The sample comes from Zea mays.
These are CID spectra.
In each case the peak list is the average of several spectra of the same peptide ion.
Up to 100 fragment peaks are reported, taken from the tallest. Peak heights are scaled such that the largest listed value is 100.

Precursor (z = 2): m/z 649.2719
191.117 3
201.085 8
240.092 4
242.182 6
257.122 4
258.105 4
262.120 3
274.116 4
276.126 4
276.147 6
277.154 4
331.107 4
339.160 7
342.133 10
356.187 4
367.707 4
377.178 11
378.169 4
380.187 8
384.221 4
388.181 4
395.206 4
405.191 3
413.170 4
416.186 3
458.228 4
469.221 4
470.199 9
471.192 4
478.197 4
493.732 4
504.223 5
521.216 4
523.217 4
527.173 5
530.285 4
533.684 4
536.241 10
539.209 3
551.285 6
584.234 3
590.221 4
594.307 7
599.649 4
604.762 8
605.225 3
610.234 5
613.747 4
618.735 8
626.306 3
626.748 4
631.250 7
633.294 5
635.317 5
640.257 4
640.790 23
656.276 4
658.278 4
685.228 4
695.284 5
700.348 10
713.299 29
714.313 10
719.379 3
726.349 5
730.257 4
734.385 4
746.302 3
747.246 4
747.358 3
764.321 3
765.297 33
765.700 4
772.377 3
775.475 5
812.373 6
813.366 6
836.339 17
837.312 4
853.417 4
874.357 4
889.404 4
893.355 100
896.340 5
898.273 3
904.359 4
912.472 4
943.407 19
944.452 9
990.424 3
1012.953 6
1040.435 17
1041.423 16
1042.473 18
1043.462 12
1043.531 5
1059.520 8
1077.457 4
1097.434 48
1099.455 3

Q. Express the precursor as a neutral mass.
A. A neutral mass of 1296.529 Da follows from (m/z − 1.00728) × 2.

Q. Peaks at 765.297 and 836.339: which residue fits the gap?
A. The spacing of 71.042 matches alanine (A), whose residue mass is 71.037.

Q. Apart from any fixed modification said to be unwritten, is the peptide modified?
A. Nope.

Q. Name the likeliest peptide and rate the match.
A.
1. AEGFGADNMEEK | very high

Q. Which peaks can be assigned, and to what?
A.
- y2, 276.147
- y4, 536.241
- y6, 765.297
- y7, 836.339
- y9, 1040.435
- y10, 1097.434
- y11++, 613.747
- b2, 201.085
- b3, 258.105
- b4, 405.191
- b9, 893.355
- y3-NH3, 388.181
- y11-H2O++, 604.762
- y11-NH3++, 605.225
- b3-H2O, 240.092
- a4, 377.178
- p-H2O++, 640.257
- internal GFG, 262.120
- y9 M+1, 1041.423

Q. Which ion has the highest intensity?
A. Peak at m/z 893.355, assigned b9: the first 9 residues (AEGFGADNM), charge 1+.